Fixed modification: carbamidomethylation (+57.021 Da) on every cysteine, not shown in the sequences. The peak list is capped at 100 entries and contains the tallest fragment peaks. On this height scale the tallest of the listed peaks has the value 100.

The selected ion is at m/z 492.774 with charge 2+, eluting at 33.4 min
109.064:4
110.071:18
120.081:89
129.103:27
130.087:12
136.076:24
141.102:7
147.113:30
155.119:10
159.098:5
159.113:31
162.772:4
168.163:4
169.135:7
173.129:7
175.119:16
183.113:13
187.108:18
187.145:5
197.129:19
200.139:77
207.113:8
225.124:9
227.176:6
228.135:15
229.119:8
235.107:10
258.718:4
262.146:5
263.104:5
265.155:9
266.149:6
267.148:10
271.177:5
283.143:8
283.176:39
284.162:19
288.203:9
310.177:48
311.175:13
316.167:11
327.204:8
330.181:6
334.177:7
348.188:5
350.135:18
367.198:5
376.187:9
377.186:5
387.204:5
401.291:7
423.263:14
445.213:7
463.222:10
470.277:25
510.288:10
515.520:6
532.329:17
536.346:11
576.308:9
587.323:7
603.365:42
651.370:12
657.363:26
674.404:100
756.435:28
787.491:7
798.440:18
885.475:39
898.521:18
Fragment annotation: 147.113: y1; 310.177: y2; 423.263: y3; 536.346: y4; 651.370: y5; 798.440: y6; 885.475: y7; 187.108: b2; 334.177: b3; 129.103: y1-H2O; 130.087: y1-NH3; 316.167: b3-H2O; 657.363: b6-H2O; 159.113: a2; 350.135: int(SFD); 376.187: int(FDL); 463.222: int(SFDL); 120.081: F immonium; 136.076: Y immonium
Candidate: VSFDLLYK
Reliability: very high
Other possibilities: none
Modifications: none
Molecular formula: C48H73N9O13
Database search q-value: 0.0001

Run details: Sample conditions: organism: Plasmodium falciparum; strain: NF54; extract: streptavidin pull-down of biotinylated proteins; method: nanoLC-MS/MS Orbitrap Exploris 480 DDA positive mode. Protease used: trypsin. Method used for fragmentation: HCD.